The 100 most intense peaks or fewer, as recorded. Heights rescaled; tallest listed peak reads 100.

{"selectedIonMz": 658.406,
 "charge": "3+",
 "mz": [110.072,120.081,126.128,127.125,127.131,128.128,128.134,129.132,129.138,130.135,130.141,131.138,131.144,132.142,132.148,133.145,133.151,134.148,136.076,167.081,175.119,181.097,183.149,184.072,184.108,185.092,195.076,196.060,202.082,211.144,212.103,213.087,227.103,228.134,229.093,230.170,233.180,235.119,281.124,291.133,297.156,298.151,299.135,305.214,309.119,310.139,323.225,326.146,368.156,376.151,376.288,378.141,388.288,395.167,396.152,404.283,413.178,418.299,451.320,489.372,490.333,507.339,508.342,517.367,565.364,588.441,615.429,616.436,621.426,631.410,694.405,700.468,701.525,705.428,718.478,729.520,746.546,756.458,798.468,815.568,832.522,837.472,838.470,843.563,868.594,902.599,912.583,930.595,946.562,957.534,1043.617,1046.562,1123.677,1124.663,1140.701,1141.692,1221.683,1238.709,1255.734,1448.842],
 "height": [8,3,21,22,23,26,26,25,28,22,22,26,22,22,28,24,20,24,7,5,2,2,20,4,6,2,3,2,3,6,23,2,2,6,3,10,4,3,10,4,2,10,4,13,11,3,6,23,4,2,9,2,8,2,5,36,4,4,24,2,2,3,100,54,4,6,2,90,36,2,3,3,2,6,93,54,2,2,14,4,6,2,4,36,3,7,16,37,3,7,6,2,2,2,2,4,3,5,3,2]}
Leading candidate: [+304.2071]-VLVLNSPNNPLGK[+304.2071]
Confidence in the match: secure
Molecular formula: C77[13C]14H155N19[15N]4O24 | Bond coverage: 12 of 12 | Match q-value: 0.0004 | Taxon: Python bivittatus
Ion assignments: tag reporter at 126.13, tag reporter at 127.13, tag reporter at 127.13, tag reporter at 128.13, tag reporter at 128.13, tag reporter at 129.13, tag reporter at 129.14, tag reporter at 130.14, tag reporter at 130.14, tag reporter at 131.14, tag reporter at 131.14, tag reporter at 132.14, tag reporter at 132.15, tag reporter at 133.15, tag reporter at 133.15, tag reporter at 134.15, internal SP-H2O at 167.08, internal PL-CO at 183.15, internal NS-H2O at 184.07, internal PN-CO at 184.11, internal SP at 185.09, internal NS at 202.08, internal PL at 211.14, internal PN at 212.10, internal LN at 228.13, internal NN at 229.09, internal NSP-H2O at 281.12, internal NSP at 299.14, intact tag at 305.21, internal PNN at 326.15, a1 at 376.29, b1 at 404.28, internal NSPN at 413.18, y1 at 451.32, a2 at 489.37, y2-H2O at 490.33, y2 at 508.34, b2 at 517.37, a3 at 588.44, b3 at 616.44, y3 at 621.43, y4-H2O at 700.47, a4 at 701.53, y4 at 718.48, b4 at 729.52, a5 at 815.57, y5 at 832.52, b5 at 843.56, a6 at 902.60, b6-H2O at 912.58, b6 at 930.60, y6 at 946.56, y7 at 1043.62, b8-H2O at 1123.68, b8-NH3 at 1124.66, b8 at 1141.69, b9-NH3 at 1238.71, b9 at 1255.73, b11-NH3 at 1448.84

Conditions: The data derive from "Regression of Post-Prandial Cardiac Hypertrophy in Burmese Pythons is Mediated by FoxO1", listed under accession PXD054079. The sample was obtained from Python bivittatus. Recorded for this sample: material: heart ventricle tissue; mixed: pooled feeding timepoints (TMT multiplex). Protein digestion was performed with trypsin. Instrument | Q Exactive HF-X. Multiply charged fragments may be listed at their singly charged m/z, since the data were charge-deconvoluted.